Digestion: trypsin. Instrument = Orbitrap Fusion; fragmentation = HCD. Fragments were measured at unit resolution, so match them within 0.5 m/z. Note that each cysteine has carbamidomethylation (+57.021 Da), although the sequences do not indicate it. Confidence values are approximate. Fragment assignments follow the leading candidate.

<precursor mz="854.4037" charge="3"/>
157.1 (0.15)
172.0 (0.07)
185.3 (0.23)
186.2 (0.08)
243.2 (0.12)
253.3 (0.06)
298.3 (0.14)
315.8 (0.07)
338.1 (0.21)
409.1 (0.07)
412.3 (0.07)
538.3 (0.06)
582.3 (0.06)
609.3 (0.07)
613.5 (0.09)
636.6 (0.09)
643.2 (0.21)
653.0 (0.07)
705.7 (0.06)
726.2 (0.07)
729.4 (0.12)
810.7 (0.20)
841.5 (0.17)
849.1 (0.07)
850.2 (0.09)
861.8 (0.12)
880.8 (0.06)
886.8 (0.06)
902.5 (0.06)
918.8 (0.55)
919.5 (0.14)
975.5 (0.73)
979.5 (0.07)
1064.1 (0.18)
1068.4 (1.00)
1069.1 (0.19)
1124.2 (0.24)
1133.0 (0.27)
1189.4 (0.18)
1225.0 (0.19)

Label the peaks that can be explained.
157.1 = a2 or y1-H2O; 185.3 = b2; 298.3 = b3; 538.3 = y4; 613.5 = b5; 643.2 = y11++; 726.2 = b6; 810.7 = y14++; 841.5 = y7 or b7; 918.8 = y16++; 1068.4 = y18++; 1133.0 = y19++; 1189.4 = y20++; 1225.0 = y21++

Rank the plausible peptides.
LALEWIDTYGDRDGDGFVEYAR
Match probability: 0.99
Lower-ranked matches: none in contention

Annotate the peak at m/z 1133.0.
That peak, m/z 1133.0, is y19++: the last 19 residues (EWIDTYGDRDGDGFVEYAR), charge 2+.

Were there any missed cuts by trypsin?
1, namely after R12.

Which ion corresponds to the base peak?
m/z 1068.4, ion y18++, the last 18 residues (WIDTYGDRDGDGFVEYAR), charge 2+.